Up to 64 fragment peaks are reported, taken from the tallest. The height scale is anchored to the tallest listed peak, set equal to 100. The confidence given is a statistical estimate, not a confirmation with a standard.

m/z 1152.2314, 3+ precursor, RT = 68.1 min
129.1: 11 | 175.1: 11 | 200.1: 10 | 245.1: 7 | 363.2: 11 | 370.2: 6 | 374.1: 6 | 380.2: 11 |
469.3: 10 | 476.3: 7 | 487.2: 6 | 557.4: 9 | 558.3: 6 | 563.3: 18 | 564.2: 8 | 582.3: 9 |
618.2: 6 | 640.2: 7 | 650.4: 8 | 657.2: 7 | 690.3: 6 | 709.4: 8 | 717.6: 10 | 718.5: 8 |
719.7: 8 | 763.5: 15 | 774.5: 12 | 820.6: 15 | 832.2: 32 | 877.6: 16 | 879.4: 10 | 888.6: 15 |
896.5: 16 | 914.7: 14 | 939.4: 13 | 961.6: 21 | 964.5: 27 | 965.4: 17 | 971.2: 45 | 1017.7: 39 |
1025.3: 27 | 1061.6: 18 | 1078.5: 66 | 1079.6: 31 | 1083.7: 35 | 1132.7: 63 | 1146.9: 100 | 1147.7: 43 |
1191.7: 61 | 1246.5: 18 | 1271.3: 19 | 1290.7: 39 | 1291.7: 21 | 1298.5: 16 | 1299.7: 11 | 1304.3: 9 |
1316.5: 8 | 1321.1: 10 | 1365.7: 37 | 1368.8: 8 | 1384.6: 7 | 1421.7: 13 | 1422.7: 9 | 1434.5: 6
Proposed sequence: AQQEAERENSKYLDEELMVLNSNSISLTSR, 99%
Modifications: none
Molecular formula: C143H236N42O55S
Calculated monoisotopic mass: 3453.6682 Da
Intensity explained: 49%
Cleavages seen: 15 of 29
Protein match: LIM domain only 7 (Lmo7, A0AAQ4VMW3)
Location: 1271-1300
Observed mass: 3453.672 Da
Peak labels: y1 (175.1) | b2 (200.1) | y3 (363.2) | y4 (476.3) | y5 (563.3) | y5 isotope (564.2) | b6-NH3 (640.2) | b6 (657.2) | y7 (763.5) | b13(2+) (774.5) | b14(2+) or y15(2+) (832.2) | y8 (877.6) | b15(2+) (896.5) | y9 (964.5) | y9 isotope (965.4) | b17(2+) (1017.7) | y10-NH3 (1061.6) | y10 (1078.5) | y10 isotope (1079.6) | b19(2+) (1132.7) | y11 (1191.7) | b21(2+) (1246.5) | y12 (1290.7) | y12 isotope (1291.7) | y13 (1421.7) | y13 isotope (1422.7)

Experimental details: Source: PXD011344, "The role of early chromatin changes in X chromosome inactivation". Taxon: Mus musculus. Sample details: strain: TX1072 female embryonic stem cell line or derived clone; material: embryonic stem cell nuclear extract; extract: anti-FLAG immunoprecipitation, on-bead digest. The protein sample was treated with trypsin for digestion. Mass spectrometer Orbitrap Fusion, fragmentation HCD. Expect fragment mass errors of up to 0.5 m/z.